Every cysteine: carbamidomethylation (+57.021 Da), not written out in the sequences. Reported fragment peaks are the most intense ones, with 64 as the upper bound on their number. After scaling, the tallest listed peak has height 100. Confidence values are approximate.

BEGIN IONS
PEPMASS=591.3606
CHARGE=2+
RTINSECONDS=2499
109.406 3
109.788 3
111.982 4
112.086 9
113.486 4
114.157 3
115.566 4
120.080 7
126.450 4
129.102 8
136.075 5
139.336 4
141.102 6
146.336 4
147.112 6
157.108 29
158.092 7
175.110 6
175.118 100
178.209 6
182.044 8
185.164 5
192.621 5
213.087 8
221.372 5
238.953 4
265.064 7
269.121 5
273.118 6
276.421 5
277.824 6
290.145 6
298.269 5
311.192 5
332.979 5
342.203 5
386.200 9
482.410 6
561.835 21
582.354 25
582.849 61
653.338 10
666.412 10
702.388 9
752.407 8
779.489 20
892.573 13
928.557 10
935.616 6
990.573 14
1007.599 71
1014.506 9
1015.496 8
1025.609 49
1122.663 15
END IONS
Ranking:
#1 RPLLWILDR (0.99)
Modified residues: none | Monoisotopic mass: 1180.7081 Da | Backbone bonds with an ion: 7 of 8 | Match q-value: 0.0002 | Residues the ladder does not order: none
Assignments:
112.09,immonium R-NH3
157.11,y(1)-H2O
158.09,y(1)-NH3
175.12,y(1)
273.12,y(2)-NH3
290.15,y(2)
342.20,internal ILD
386.20,y(3)-NH3
582.35,precursor-H2O 2+
582.85,precursor-NH3 2+
666.41,b(5)
702.39,y(5)
779.49,b(6)
892.57,b(7)
928.56,y(7)
990.57,b(8)-NH3
1007.60,b(8)
1025.61,y(8)

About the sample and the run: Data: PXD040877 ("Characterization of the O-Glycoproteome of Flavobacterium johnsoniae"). The biological material was derived from Flavobacterium johnsoniae UW101. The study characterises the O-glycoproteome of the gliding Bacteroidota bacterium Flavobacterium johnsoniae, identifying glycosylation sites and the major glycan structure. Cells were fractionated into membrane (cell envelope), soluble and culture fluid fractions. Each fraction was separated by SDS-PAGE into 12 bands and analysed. The protease used was trypsin. Acquired on Orbitrap Fusion Lumos.